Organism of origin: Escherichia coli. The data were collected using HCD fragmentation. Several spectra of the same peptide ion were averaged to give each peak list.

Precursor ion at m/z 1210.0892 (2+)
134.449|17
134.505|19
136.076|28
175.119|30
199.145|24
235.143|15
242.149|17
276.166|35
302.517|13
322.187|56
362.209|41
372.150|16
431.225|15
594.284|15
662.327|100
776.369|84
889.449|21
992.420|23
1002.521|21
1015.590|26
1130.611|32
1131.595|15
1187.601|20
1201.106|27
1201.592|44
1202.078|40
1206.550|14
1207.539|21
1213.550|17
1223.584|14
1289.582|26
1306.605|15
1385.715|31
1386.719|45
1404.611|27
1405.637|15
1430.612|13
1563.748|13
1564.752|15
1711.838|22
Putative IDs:
  VVYVC(+57.02)SPN(+0.98)NPTGQLINPQDFR (60%)
  VVYVC(+57.02)SPNN(+0.98)PTGQLINPQDFR (40%)
Species: Escherichia coli
Fragment ions under the best match: 175.119 (y1), 322.187 (y2), 662.327 (y5), 776.369 (y6), 889.449 (y7), 1002.521 (y8), 1130.611 (y9), 1187.601 (y10), 1385.715 (y12), 1711.838 (y15), 199.145 (b2), 362.209 (b3), 1289.582 (b12), 1201.592 (precursor-NH3²⁺), 242.149 (internal QL), 136.076 (imm. Y), 1131.595 (y9 isotope), 1202.078 (precursor-NH3²⁺ isotope), 1386.719 (y12 isotope)